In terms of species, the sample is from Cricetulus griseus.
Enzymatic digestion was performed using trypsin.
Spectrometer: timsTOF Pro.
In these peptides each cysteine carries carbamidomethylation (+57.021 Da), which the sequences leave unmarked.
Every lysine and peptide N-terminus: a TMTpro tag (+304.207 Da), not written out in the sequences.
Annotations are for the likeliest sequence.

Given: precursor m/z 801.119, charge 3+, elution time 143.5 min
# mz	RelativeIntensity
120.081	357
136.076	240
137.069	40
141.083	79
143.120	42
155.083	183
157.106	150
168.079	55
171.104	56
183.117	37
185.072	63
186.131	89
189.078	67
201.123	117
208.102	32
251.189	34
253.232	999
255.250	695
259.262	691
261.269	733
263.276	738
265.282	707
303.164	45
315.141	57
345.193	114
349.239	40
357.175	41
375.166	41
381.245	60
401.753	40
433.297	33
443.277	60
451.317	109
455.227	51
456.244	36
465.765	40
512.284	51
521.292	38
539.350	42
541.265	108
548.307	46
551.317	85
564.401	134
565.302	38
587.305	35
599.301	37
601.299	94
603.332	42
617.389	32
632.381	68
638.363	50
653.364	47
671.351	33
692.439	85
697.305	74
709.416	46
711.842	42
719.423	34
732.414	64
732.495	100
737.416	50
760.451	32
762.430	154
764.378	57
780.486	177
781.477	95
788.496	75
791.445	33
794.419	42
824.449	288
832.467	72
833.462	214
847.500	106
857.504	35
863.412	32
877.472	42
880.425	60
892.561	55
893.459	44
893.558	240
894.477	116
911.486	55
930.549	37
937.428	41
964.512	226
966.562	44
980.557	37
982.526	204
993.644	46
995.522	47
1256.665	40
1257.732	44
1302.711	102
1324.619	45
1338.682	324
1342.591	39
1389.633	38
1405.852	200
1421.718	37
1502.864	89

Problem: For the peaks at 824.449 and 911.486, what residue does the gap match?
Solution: The gap is 87.037, which matches serine (S), residue mass 87.032.

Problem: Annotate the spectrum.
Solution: 451.317 -> y1 +K | 564.401 -> y2 +L | 780.486 -> y4 +SE | 893.558 -> y5 +L | 551.317 -> b2 +M[Oxidation]V | 824.449 -> b5 +TTA | 911.486 -> b6 +S | 982.526 -> b7 +A | 1338.682 -> b10 +LNE | 737.416 -> y11-NH3 2+ | 966.562 -> y16-H2O 2+ | 760.451 -> b5-CH4SO | 893.459 -> b6-H2O | 964.512 -> b7-H2O

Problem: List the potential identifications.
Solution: {"M[Oxidation]VTTASALNEAVLSELK": "99%"}

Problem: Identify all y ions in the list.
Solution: y1, y2, y4 and y5.

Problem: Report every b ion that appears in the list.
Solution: b2, b5, b6, b7 and b10.